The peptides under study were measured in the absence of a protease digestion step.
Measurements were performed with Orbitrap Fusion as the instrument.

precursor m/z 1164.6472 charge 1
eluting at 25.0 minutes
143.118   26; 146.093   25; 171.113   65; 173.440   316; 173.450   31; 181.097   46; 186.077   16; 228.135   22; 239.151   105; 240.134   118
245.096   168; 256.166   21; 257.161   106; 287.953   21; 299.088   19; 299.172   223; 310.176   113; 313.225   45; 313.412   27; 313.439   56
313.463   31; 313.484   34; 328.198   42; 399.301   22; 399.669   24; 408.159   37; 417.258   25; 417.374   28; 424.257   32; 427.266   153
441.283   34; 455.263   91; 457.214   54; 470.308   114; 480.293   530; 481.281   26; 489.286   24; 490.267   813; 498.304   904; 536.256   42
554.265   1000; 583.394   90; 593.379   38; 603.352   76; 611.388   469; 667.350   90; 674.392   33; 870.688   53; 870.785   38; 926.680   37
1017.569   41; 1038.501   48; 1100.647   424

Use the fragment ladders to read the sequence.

The precursor has m/z 1164.6472 and charge 1+, which gives a neutral mass of 1163.640 Da.

y series from the C-terminal end, starting value H2O + H+ (19.018):
y2 310.176: +291.158 = perhaps K + Y (order unknown)
y3 457.214: +147.038 = M(+15.99)
y4 554.265: +97.051 = P
y5 667.350: +113.085 = L/I
Intact peptide (MH+) less the final y ion: 497.30 = a gap (residues unknown)

b series from the N-terminal end, starting value H+ (1.007):
b2 171.113: +170.106 = perhaps A + V, or G + L/I (order unknown)
b3 299.172: +128.059 = Q
b4 427.266: +128.094 = K
b5 498.304: +71.038 = A
b6 611.388: +113.084 = L/I

These singly charged ions give only part of the sequence: (170.106 Da)QKALPM(ox)(291.158 Da). Each L may be isoleucine.

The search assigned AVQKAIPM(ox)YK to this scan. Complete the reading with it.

AV weighs 170.106, for the gap of 170.106.
YK weighs 291.158, for the gap of 291.158.
The peptide's calculated mass is 1163.637 Da.

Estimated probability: 0.99
Identified fragments:
| m/z | ion |
|---|---|
| 143.118 | a2 |
| 171.113 | b2 |
| 228.135 | internal VQ |
| 245.096 | internal PM(ox) |
| 257.161 | internal QK |
| 299.172 | b3 |
| 310.176 | y2 |
| 313.225 | internal KAI |
| 328.198 | internal QKA |
| 408.159 | internal PM(ox)Y |
| 427.266 | b4 |
| 441.283 | internal QKAI |
| 457.214 | y3 |
| 470.308 | a5 |
| 480.293 | b5-18 |
| 481.281 | b5-17 |
| 490.267 | y4-64 |
| 498.304 | b5 |
| 536.256 | y4-18 |
| 554.265 | y4 |
| 583.394 | a6 |
| 593.379 | b6-18 |
| 603.352 | y5-64 |
| 611.388 | b6 |
| 667.350 | y5 |
| 674.392 | y6-64 |
| 1100.647 | precursor-64 |